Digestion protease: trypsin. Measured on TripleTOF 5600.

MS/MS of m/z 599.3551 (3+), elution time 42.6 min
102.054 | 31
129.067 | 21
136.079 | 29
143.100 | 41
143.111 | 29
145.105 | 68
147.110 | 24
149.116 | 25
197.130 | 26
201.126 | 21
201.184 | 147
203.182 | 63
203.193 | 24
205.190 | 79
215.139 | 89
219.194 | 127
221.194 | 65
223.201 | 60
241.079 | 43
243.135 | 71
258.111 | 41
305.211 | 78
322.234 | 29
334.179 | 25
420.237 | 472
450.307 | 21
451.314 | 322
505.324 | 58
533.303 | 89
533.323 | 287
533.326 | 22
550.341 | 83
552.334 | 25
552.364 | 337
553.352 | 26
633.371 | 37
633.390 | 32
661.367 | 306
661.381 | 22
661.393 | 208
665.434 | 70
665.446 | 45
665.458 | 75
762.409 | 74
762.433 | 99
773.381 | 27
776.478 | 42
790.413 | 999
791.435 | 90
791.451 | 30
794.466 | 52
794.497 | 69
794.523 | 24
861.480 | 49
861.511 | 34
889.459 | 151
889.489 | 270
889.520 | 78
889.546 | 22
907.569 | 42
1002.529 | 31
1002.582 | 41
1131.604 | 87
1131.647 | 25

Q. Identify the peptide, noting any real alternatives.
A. (itraq8)-DLQEVIELTK(itraq8)
Est. probability: 99%

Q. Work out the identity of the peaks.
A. 451.314 y1+; 552.364 y2+; 665.446 y3+; 794.497 y4+; 907.569 y5+; 420.237 b1+; 533.323 b2+; 661.381 b3+; 790.413 b4+; 889.489 b5+; 1002.582 b6+; 1131.604 b7+; 776.478 y4-H2O+; 889.546 y5-H2O+; 773.381 b4-NH3+; 505.324 a2+; 633.390 a3+; 215.139 int LT; 243.135 int IE; 102.054 E immonium; 305.211 cleaved tag

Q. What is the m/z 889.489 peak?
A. The signal at m/z 889.489 corresponds to b5+, namely the first 5 residues (DLQEV), charge 1+.

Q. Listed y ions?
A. y1, y2, y3, y4 and y5.

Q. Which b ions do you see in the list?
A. b1, b2, b3, b4, b5, b6 and b7.

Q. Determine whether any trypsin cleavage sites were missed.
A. None present.